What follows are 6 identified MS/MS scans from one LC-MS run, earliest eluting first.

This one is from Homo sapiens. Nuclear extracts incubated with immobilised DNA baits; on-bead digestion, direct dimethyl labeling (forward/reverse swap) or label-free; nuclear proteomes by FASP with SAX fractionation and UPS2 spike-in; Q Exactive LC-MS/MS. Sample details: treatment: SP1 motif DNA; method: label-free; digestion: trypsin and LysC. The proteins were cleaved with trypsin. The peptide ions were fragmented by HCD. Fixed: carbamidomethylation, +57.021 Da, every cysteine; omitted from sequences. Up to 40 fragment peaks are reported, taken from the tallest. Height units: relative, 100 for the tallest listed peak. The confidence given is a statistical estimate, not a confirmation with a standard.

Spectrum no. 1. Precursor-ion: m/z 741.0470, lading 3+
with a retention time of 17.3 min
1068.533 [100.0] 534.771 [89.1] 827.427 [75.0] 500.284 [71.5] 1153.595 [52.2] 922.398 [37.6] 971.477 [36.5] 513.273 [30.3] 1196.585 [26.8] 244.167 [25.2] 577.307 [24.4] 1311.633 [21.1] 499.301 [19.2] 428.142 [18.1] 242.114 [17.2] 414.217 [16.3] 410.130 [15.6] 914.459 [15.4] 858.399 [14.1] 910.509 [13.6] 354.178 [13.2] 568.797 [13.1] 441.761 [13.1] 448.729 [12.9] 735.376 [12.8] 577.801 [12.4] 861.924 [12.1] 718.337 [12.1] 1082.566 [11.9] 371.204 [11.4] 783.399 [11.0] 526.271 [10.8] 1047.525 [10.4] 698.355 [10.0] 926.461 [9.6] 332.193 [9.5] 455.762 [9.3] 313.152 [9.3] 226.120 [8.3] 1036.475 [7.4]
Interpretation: KNQKPSQVN[+0.9840]GAPGSPTEPAGQK [near certain]
Chemical formula: C93H153N29O34
Peak assignments: {"b2-17": 226.120, "internal PGS": 242.114, "internal PSQ": 313.152, "y3": 332.193, "b3-17": 354.178, "b3": 371.204, "y8(2+)": 414.217, "y9-18(2+)": 448.729, "b8(2+)": 455.762, "b4": 499.301, "y5": 500.284, "b9(2+)": 513.273, "y11(2+)": 534.771, "b11(2+)": 577.307, "prec-17(3+)": 735.376, "y8": 827.427, "y18(2+)": 861.924, "b8": 910.509, "y9": 914.459, "y10": 971.477, "y11": 1068.533, "b10": 1082.566, "b11": 1153.595, "y13": 1196.585, "y14": 1311.633}

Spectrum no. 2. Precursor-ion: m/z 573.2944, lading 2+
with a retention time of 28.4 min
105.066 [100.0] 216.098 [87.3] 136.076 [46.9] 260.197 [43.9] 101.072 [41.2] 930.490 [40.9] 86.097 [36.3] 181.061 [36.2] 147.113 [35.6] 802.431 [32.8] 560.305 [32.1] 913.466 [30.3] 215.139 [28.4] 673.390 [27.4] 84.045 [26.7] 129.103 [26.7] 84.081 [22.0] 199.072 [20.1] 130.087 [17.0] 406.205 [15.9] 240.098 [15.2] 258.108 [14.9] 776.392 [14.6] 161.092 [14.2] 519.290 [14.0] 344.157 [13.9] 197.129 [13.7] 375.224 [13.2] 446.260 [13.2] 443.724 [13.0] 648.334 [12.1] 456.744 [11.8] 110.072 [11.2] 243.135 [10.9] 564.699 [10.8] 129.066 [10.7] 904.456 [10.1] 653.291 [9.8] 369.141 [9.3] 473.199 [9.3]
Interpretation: SQQEINADIK [near certain]
Chemical formula: C47H80N14O19
Peak assignments: {"imm E-18": 84.045, "imm K-17": 84.081, "imm L/I": 86.097, "imm Q": 101.072, "y1-18": 129.103, "y1-17": 130.087, "y1": 147.113, "b2-17": 199.072, "internal EI-28": 215.139, "b2": 216.098, "internal QE-18": 240.098, "internal EI": 243.135, "internal QE": 258.108, "y2": 260.197, "b3": 344.157, "y3": 375.224, "y4": 446.260, "y8-18(2+)": 456.744, "b4": 473.199, "y5": 560.305, "y6": 673.390, "y7": 802.431, "y8-17": 913.466, "y8": 930.490}

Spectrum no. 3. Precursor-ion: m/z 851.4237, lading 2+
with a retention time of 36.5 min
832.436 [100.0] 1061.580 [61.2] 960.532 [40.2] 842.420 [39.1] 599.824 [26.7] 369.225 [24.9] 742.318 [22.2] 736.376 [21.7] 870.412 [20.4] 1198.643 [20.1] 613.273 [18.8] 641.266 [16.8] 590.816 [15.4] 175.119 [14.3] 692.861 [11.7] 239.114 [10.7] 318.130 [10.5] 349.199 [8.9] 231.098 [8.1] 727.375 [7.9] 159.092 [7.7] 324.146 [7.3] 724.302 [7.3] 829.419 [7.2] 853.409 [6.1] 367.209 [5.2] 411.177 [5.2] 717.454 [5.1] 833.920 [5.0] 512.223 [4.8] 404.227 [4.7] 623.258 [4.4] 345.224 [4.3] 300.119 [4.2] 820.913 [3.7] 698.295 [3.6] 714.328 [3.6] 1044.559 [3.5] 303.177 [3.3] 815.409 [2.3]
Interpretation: TESWHTKPSMLTQR [near certain]
Chemical formula: C73H116N22O23S
Peak assignments: {"imm W": 159.092, "y1": 175.119, "b2": 231.098, "internal HT": 239.114, "b3-18": 300.119, "y2": 303.177, "b3": 318.130, "internal WH": 324.146, "internal HTK-18": 349.199, "internal HTK": 367.209, "y3": 404.227, "internal SWH": 411.177, "internal SWHT": 512.223, "y10-18(2+)": 590.816, "y10(2+)": 599.824, "a5": 613.273, "b5-18": 623.258, "b5": 641.266, "y11(2+)": 692.861, "b6-18": 724.302, "y12-18(2+)": 727.375, "y12(2+)": 736.376, "b6": 742.318, "y7-17": 815.409, "y7": 832.436, "prec-18(2+)": 842.420, "b7": 870.412, "y8": 960.532, "y9-17": 1044.559, "y9": 1061.580, "y10": 1198.643}

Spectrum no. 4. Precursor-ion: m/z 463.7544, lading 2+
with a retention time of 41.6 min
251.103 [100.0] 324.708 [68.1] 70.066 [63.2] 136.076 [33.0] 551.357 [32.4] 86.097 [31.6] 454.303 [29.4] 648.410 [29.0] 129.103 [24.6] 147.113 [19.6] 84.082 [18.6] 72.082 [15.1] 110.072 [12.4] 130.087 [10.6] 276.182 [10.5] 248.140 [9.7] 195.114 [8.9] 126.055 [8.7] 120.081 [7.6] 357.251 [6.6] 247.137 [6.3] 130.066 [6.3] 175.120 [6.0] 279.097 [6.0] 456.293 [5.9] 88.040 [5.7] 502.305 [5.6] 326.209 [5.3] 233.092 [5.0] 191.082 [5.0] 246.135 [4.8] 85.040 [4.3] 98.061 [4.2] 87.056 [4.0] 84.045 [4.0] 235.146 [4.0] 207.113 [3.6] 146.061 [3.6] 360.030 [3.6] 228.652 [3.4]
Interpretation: DYPPPPLK [near certain]
Chemical formula: C45H67N9O12
Peak assignments: {"imm P": 70.066, "imm K-17": 84.082, "imm L/I": 86.097, "a1": 88.040, "y1-18": 129.103, "y1-17": 130.087, "imm Y": 136.076, "y1": 147.113, "internal PP": 195.114, "a2": 251.103, "y5(2+)": 276.182, "b2": 279.097, "y6(2+)": 324.708, "y3": 357.251, "y4": 454.303, "internal PPPPL": 502.305, "y5": 551.357, "y6": 648.410}

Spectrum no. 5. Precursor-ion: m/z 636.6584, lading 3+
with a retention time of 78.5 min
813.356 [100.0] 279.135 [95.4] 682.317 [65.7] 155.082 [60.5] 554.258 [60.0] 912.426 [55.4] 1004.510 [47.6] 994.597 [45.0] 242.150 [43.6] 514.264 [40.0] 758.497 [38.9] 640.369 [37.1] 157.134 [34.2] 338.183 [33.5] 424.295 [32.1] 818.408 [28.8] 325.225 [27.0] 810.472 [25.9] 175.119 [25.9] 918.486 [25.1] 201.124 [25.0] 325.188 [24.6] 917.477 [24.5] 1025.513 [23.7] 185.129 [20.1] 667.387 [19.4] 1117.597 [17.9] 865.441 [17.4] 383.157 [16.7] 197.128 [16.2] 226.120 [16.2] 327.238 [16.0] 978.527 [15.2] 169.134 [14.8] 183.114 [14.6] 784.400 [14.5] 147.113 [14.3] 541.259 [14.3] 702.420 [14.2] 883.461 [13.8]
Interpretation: ATAPVQSEVLVMQSEYR [near certain]
Chemical formula: C82H134N22O28S
Peak assignments: {"b2-18": 155.082, "y1": 175.119, "b3-18": 226.120, "internal PVQ": 325.188, "y2": 338.183, "internal PVQSE": 541.259, "y4": 554.258, "y5": 682.317, "y13(2+)": 784.400, "y6": 813.356, "b9-18": 865.441, "b9": 883.461, "y7": 912.426, "b10-18": 978.527, "y8": 1025.513}

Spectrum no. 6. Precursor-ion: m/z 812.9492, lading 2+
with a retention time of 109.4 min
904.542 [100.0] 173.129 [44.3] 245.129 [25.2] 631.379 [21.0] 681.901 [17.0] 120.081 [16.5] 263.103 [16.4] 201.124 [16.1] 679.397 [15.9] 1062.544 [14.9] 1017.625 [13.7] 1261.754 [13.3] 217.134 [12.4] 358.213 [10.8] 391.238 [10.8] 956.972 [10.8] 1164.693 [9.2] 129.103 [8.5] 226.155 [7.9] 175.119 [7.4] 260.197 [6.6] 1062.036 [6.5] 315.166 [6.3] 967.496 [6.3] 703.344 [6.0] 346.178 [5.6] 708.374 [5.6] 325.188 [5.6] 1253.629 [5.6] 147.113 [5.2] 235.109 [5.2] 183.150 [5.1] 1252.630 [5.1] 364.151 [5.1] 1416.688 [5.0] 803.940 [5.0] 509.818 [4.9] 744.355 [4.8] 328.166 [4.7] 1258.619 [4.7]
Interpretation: FDTPFLPKPLFFR [near certain]
Chemical formula: C83H117N17O17
Peak assignments: {"imm F": 120.081, "y1": 175.119, "internal PF-28": 217.134, "internal PK": 226.155, "a2": 235.109, "internal PF": 245.129, "b2": 263.103, "internal TPF-18": 328.166, "internal TPF": 346.178, "internal PFL": 358.213, "b3": 364.151, "y10(2+)": 631.379, "y5": 679.397, "y11(2+)": 681.901, "b6-18": 703.344, "prec-18(2+)": 803.940, "y7": 904.542, "y8": 1017.625, "y9": 1164.693, "y10": 1261.754}
Probably co-isolated: SINPLGGFVHYGEVTNDFVMLK [z=3] - y1 147.113, b2 201.124, y2 260.197, b3 315.166, y3 391.238, y8 967.496, y11 1252.630